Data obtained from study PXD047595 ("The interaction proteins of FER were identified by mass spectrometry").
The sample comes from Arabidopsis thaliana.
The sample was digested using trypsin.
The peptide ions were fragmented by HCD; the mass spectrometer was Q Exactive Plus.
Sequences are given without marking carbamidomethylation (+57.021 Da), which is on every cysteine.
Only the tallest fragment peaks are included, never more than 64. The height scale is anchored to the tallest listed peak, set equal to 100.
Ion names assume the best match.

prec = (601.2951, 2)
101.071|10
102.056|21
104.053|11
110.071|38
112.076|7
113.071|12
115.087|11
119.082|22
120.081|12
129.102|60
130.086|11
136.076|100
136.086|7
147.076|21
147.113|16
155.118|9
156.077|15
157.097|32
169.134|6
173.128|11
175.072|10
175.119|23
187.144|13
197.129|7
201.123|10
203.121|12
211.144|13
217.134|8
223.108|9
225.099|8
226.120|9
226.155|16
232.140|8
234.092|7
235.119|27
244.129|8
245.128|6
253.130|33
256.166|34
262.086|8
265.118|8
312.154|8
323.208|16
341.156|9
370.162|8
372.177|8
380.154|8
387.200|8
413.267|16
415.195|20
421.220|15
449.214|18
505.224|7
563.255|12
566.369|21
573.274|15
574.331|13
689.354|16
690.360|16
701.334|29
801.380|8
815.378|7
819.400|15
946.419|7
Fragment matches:
ion	m/z
y1	156.08
y2	253.13
y6	701.33
y7	815.38
y8	946.42
b2	157.10
b3	256.17
b4	387.20
y2-H2O	235.12
y3-H2O	372.18
a2	129.10
int(PVD)	312.15
int(PVDH)	449.21
imm(M)	104.05
imm(H)	110.07
Best candidate: GVVMNPVDHPH (prob. 99%)
Mass error: +3.9 ppm
Share of listed intensity explained: 33%
Bonds covered: 6 of 10
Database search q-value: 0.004
Observed mass: 1200.576 Da
Specificity: one end was not made by the enzyme
Order not shown by the fragments: G1-V2, P6-H9